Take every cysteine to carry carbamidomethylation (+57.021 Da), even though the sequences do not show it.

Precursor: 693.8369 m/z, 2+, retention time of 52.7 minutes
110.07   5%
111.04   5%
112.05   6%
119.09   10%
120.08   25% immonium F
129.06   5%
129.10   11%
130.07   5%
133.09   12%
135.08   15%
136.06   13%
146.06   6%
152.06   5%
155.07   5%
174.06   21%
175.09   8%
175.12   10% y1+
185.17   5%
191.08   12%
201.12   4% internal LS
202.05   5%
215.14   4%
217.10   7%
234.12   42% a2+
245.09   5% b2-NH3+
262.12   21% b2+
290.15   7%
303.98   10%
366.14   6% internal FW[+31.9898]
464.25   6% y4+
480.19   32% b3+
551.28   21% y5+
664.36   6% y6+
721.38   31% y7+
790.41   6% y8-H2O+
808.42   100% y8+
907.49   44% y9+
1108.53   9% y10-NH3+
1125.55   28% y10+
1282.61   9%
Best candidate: NFW[+31.9898]VSGLSSTTR
Confidence: fairly high, 90%
Mods: dioxidation on W3; Monoisotopic mass: 1385.6575 Da; Precursor error: +1.2 ppm; Intensity explained: 67%; Source protein: Scaffold attachment factor B1 (Safb, D3YXK2); Species: Mus musculus; Neutral mass: 1385.659 Da

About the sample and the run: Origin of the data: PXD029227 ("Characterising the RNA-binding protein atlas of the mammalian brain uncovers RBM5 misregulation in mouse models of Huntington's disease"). The specimen is from Mus musculus. Conditions of this sample: material: brain hemisphere dissociated cells; genotype: wild type (R6/2 littermate); treatment: UV cross-linked (254 nm); extract: oligo(dT) pull-down of RNA-bound peptides; method: Q Exactive HF, C18 nanoLC, DDA. Proteins were proteolysed with trypsin. Fragmentation mode: HCD.